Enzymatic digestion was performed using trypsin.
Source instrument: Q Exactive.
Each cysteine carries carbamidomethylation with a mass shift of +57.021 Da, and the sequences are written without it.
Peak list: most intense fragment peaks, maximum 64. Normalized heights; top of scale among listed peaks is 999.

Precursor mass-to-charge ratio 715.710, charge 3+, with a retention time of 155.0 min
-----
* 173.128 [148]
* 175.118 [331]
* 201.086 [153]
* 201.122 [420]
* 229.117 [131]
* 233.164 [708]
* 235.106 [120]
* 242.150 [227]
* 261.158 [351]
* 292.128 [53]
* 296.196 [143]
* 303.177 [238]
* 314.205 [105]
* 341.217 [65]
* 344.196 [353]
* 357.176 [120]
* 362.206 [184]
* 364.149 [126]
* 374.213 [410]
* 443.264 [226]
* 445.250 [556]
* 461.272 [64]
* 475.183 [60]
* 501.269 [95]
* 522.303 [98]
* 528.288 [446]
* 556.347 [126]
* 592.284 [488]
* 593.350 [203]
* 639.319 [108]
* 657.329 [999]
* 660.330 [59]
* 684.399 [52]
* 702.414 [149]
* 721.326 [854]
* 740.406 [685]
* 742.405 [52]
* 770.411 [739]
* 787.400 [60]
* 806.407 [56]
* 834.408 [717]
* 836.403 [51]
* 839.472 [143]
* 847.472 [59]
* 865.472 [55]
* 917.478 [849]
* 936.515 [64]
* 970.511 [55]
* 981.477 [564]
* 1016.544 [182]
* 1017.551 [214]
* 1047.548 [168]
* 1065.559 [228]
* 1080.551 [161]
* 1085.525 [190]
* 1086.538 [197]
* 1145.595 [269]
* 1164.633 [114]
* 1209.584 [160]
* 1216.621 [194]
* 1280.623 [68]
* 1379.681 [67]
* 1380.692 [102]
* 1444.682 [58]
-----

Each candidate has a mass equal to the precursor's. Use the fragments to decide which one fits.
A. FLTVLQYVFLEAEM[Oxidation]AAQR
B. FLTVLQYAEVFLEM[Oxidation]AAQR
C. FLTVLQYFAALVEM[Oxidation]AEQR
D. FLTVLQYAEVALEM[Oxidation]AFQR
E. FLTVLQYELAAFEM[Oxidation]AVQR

B, peptide FLTVLQYAEVFLEM[Oxidation]AAQR. Per candidate, the matched b and y ions number 12 for A, 19 for B, 8 for C, 14 for D and 8 for E.

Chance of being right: 0.99
Fragment annotation: 175.118 = y1, 303.177 = y2, 374.213 = y3, 445.250 = y4, 592.284 = y5, 721.326 = y6, 834.408 = y7, 981.477 = y8, 1080.551 = y9, 1209.584 = y10, 1280.623 = y11, 261.158 = b2, 362.206 = b3, 461.272 = b4, 702.414 = b6, 865.472 = b7, 936.515 = b8, 1065.559 = b9, 1164.633 = b10, 528.288 = y5-CH4SO, 657.329 = y6-CH4SO, 770.411 = y7-CH4SO, 917.478 = y8-CH4SO, 1016.544 = y9-CH4SO, 1145.595 = y10-CH4SO, 1216.621 = y11-CH4SO, 1379.681 = y12-CH4SO, 344.196 = b3-H2O, 443.264 = b4-H2O, 556.347 = b5-H2O, 684.399 = b6-H2O, 847.472 = b7-H2O, 1047.548 = b9-H2O, 233.164 = a2, 173.128 = int TV-CO, 201.086 = int AE, 201.122 = int TV, 229.117 = int EV, 235.106 = int YA, 242.150 = int LQ, 292.128 = int QY, 296.196 = int LTV-H2O, 314.205 = int LTV, 341.217 = int VLQ, 364.149 = int YAE, 1017.551 = y9-CH4SO M+1, 1380.692 = y12-CH4SO M+1